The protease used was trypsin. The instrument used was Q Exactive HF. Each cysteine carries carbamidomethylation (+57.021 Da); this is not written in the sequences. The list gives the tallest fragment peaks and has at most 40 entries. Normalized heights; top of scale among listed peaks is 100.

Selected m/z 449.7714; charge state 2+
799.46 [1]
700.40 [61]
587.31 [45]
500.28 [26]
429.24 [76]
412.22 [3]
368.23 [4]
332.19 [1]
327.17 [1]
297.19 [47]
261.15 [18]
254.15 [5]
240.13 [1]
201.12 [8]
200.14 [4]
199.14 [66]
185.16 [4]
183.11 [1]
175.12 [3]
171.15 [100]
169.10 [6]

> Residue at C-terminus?
N, asparagine.

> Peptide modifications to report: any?
None to report.

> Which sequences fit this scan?
VVISAPAKN (confident)

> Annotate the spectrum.
internal-AP at 169.10, a2 at 171.15, internal-IS-H2O at 183.11, b2 at 199.14, internal-AK at 200.14, internal-IS at 201.12, internal-APA at 240.13, y2 at 261.15, internal-PAK at 297.19, internal-SAPA at 327.17, y3 at 332.19, internal-APAK at 368.23, y4-NH3 at 412.22, y4 at 429.24, y5 at 500.28, y6 at 587.31, y7 at 700.40, y8 at 799.46

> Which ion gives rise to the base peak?
m/z 171.15 is due to a2, that is, the first 2 residues (VV), charge 1+, minus CO.

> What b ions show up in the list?
b2.

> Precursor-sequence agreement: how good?
Calculated m/z: 449.7715; error: -0.1 ppm.

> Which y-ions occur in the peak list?
y2, y3, y4, y5, y6, y7 and y8.